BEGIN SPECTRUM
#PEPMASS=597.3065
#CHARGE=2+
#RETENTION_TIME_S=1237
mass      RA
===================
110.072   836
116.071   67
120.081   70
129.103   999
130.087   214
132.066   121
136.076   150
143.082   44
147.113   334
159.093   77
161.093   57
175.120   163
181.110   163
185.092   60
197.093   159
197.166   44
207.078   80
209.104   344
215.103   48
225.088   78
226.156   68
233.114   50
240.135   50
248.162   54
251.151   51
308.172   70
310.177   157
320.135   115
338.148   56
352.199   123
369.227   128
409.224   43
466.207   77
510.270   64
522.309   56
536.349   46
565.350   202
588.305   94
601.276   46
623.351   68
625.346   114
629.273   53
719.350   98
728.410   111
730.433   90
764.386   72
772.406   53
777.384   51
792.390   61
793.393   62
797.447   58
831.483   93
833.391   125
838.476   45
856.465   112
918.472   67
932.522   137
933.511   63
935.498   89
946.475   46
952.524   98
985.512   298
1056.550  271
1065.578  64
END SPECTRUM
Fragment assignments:
175.12: y1
369.23: y3
565.35: y5
728.41: y6
856.47: y7
985.51: y8
1056.55: y9
209.10: b2
338.15: b3
466.21: b4
629.27: b5
352.20: y3-17
320.14: b3-18
181.11: a2
601.28: a5
588.31: p-18^2
110.07: H immonium
136.08: Y immonium
Putative peptide: HAEQYPVPPR
Certainty: confident
Mods: none | Formula: C54H80N16O15 | Monoisotopic mass: 1192.5989 Da | Precursor mass error: -0.4 ppm | Cleavages seen: 7 of 9 | Precursor neutral mass: 1192.598 Da | Residues whose order the peaks leave open: P6-V7

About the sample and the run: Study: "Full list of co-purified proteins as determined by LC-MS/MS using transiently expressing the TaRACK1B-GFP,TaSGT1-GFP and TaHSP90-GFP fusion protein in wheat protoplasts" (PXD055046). The sample derives from Triticum aestivum. The proteins underwent trypsin digestion. The fragments were produced by HCD.